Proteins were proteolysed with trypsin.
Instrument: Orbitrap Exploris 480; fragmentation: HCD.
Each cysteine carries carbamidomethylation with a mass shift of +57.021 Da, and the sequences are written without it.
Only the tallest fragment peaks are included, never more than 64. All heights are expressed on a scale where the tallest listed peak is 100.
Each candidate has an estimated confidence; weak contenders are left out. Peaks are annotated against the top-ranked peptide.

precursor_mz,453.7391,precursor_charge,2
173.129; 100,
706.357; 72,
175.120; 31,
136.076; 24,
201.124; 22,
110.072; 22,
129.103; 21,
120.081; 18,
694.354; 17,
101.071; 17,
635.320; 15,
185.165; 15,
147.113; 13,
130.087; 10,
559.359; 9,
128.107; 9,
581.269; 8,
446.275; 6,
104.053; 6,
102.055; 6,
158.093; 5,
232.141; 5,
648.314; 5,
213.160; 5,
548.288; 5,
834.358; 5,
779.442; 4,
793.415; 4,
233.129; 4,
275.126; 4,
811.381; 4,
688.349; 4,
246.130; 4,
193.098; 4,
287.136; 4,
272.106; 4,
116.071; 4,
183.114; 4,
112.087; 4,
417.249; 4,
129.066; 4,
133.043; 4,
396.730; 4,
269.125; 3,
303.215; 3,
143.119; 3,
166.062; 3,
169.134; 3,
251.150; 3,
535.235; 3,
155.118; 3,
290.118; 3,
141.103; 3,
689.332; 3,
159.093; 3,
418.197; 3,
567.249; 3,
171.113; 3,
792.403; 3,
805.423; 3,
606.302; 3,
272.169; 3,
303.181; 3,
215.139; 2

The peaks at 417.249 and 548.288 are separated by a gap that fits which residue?
The interval measures 131.039 and matches methionine (M), residue mass 131.040.

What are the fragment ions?
175.120 y1
417.249 y3
548.288 y4
635.320 y5
706.357 y6
805.423 y7
201.124 b2
158.093 y1-NH3
287.136 y2-NH3
688.349 y6-H2O
689.332 y6-NH3
183.114 b2-H2O
173.129 a2
143.119 VA-CO internal
171.113 VA internal
272.106 ASM-H2O internal
290.118 ASM internal
102.055 imm. E
104.053 imm. M
112.087 imm. R-NH3

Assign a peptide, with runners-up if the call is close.
TVASMIER (0.99)

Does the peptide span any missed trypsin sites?
None were missed.

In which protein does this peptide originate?
Signal recognition particle receptor alpha subunit (778512, Q0N2R5), residues 146 to 153.

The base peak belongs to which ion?
The ion observed at m/z 173.129 is a2. It represents the first 2 residues (TV), charge 1+, minus CO.

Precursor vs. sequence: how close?
The calculated m/z comes out at 453.7393, for an error of -0.4 ppm.